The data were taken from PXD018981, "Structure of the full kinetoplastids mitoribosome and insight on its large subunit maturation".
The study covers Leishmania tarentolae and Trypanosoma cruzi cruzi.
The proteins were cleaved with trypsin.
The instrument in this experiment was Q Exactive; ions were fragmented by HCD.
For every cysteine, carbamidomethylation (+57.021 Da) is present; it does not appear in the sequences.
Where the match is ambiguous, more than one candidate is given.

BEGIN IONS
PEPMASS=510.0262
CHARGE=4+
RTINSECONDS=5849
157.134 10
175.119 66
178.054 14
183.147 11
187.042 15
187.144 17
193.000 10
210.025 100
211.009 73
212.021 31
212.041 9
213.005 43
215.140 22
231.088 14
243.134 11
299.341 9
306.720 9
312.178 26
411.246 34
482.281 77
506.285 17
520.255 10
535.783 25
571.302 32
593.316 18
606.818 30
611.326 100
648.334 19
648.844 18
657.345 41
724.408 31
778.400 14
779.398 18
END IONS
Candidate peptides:
* ERARELLSDAATLEAVHR: 0.99
PTMs: none
Mass error: -0.3 ppm
Intensity explained: 58%
Bond coverage: 9 of 17
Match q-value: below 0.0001
Protein match: Uncharacterized protein (LtaPh_2706400, A0A640KK59)
Protein positions: 498-515
Taxon: Leishmania tarentolae
Stretches of unproven order: E1-D9
Ion assignments: y1 = 175.119, y2 = 312.178, y3 = 411.246, y4 = 482.281, y5 = 611.326, y6 = 724.408, b9²⁺ = 535.783, b10²⁺ = 571.302, b11²⁺ = 606.818, b12²⁺ = 657.345, b14²⁺ = 778.400, y5-H2O = 593.316, b12-H2O²⁺ = 648.334, internal TL-CO = 187.144, internal TL = 215.140, internal EL = 243.134